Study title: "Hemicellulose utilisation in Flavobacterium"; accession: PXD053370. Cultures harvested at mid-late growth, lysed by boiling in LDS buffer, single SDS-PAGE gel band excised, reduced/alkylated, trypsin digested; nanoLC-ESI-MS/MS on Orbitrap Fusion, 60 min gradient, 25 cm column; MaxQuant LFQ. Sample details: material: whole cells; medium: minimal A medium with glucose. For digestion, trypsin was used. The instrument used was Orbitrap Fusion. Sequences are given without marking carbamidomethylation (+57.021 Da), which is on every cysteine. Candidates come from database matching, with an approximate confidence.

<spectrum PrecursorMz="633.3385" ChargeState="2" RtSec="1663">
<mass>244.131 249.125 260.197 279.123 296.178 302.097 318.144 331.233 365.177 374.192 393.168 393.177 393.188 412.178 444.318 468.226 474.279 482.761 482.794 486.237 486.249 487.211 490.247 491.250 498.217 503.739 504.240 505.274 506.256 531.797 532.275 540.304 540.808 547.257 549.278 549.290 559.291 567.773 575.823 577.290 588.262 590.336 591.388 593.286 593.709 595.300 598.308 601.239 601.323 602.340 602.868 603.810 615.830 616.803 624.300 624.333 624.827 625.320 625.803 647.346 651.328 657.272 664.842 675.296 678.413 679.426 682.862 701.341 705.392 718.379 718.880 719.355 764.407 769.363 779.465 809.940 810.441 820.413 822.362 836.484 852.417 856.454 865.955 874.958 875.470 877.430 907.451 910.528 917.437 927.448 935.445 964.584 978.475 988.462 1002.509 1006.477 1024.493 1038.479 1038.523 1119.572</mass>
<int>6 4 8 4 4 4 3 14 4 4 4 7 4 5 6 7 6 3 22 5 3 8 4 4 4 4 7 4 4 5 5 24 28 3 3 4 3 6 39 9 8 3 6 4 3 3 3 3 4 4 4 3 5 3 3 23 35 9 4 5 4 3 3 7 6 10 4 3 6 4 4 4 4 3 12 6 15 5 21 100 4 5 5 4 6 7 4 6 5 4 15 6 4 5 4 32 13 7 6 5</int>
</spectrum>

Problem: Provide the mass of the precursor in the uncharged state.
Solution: Applying (m/z − 1.00728) × 2 yields 1264.662 Da.

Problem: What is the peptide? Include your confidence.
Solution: TSRQDSFIAIK
Match confidence: fairly confident

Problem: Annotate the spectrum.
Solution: {"260.197": "y2+", "331.233": "y3+", "444.318": "y4+", "468.226": "b8++", "503.739": "b9++", "588.262": "b5+", "591.388": "y5+", "624.333": "prec-H2O++", "624.827": "prec-NH3++", "675.296": "b6+", "678.413": "y6+", "822.362": "b7+", "907.451": "a8+", "917.437": "b8-H2O+", "935.445": "b8+", "988.462": "b9-H2O+", "1006.477": "b9+", "1119.572": "b10+"}

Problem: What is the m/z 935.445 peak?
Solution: What appears at m/z 935.445 is b8+, namely the first 8 residues (TSRQDSFI), charge 1+.

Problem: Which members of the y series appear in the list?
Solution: y2, y3, y4, y5 and y6.

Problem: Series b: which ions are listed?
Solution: b5, b6, b7, b8, b9 and b10.